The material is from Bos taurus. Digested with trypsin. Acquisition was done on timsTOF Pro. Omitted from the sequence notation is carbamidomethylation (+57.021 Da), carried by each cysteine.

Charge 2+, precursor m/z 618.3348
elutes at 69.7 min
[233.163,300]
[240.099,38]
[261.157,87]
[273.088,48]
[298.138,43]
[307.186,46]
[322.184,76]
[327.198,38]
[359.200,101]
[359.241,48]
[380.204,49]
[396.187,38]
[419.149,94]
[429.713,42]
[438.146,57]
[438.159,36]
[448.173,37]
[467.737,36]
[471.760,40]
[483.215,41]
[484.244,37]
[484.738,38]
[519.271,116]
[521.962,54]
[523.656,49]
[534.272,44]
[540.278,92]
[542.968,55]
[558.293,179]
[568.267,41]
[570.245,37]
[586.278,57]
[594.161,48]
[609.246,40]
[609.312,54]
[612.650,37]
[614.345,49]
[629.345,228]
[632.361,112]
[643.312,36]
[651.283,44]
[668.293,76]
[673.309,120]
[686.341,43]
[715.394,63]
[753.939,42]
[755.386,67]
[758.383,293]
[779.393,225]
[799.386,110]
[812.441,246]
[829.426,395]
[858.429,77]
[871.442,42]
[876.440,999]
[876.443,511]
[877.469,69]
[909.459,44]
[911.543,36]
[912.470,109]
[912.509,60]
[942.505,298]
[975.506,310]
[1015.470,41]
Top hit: FIVPM(ox)LTVDGK (0.99)
Modifications: oxidation on M5; Molecular formula: C57H94N12O16S; Error: -6.5 ppm; Explained intensity: 33%; Bond coverage: 5 of 10; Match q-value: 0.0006; From protein: Aldo-keto reductase family 1 member A1 (AKR1A1, Q3ZCJ2); Location: 298-308; Residues whose order the peaks leave open: F1-I2, T7-K11
Fragment ions:
[233.163,300] <a2>
[240.099,38] <?>
[261.157,87] <b2>
[273.088,48] <?>
[298.138,43] <?>
[307.186,46] <?>
[322.184,76] <?>
[327.198,38] <?>
[359.200,101] <?>
[359.241,48] <?>
[380.204,49] <?>
[396.187,38] <?>
[419.149,94] <?>
[429.713,42] <y8-18^2>
[438.146,57] <?>
[438.159,36] <?>
[448.173,37] <?>
[467.737,36] <?>
[471.760,40] <?>
[483.215,41] <?>
[484.244,37] <?>
[484.738,38] <?>
[519.271,116] <y5>
[521.962,54] <?>
[523.656,49] <?>
[534.272,44] <?>
[540.278,92] <?>
[542.968,55] <?>
[558.293,179] <int. PM(ox)LTV>
[568.267,41] <?>
[570.245,37] <?>
[586.278,57] <?>
[594.161,48] <?>
[609.246,40] <?>
[609.312,54] <?>
[612.650,37] <?>
[614.345,49] <y6-18>
[629.345,228] <?>
[632.361,112] <y6>
[643.312,36] <?>
[651.283,44] <?>
[668.293,76] <?>
[673.309,120] <?>
[686.341,43] <?>
[715.394,63] <y7-64>
[753.939,42] <?>
[755.386,67] <?>
[758.383,293] <?>
[779.393,225] <y7>
[799.386,110] <?>
[812.441,246] <y8-64>
[829.426,395] <?>
[858.429,77] <y8-18>
[871.442,42] <?>
[876.440,999] <?>
[876.443,511] <y8>
[877.469,69] <?>
[909.459,44] <?>
[911.543,36] <?>
[912.470,109] <?>
[912.509,60] <?>
[942.505,298] <?>
[975.506,310] <y9>
[1015.470,41] <?>
Probably mixed in: IGGVQQDTILAEGLHFR, charge 3, m/z 618.66; its peaks: y2 322.184, b4 327.198, y5 629.345, y6 758.383, b8 799.386, y7 829.426, b9 912.470, y8 942.505